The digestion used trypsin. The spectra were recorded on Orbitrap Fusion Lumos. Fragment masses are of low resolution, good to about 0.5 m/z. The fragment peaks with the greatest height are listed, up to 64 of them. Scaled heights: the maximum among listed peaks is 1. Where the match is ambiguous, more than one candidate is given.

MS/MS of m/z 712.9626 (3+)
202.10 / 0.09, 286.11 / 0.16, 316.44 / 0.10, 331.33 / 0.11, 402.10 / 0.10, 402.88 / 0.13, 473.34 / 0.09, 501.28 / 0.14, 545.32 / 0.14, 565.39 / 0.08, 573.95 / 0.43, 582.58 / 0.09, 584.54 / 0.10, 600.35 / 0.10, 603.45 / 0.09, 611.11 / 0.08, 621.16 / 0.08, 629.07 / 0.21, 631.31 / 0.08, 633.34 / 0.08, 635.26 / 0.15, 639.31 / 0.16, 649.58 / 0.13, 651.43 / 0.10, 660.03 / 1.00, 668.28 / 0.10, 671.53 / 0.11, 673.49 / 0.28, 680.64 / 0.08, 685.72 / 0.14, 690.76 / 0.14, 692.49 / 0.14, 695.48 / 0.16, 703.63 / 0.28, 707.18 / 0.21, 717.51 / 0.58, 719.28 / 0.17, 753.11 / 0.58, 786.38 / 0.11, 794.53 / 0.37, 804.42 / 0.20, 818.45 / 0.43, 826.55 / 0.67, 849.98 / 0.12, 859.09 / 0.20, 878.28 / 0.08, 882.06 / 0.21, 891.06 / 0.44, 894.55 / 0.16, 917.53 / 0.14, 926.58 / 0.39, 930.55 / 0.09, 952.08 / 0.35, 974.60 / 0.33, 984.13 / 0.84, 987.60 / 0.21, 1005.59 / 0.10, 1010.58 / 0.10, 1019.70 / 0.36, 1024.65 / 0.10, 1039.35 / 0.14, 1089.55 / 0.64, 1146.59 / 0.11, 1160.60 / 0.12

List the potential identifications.
VADAEM[Oxidation]ADGDGVADGDDADRR (confidence 0.99)

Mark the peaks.
286.11 b3 | 331.33 y2 | 402.88 y7^2 | 545.32 y10^2 | 573.95 y11^2 | 631.31 y12^2 | 633.34 b6 | 660.03 y13^2 | 707.18 p-H2O^3 | 717.51 y14^2 | 753.11 y15^2 or b16^2 | 786.38 y7-H2O | 804.42 y7 | 826.55 y16^2 | 891.06 y17^2 | 926.58 y18^2 | 984.13 y19^2 | 1019.70 y20^2 | 1089.55 y10 | 1146.59 y11

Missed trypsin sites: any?
The sequence shows 1: after R20.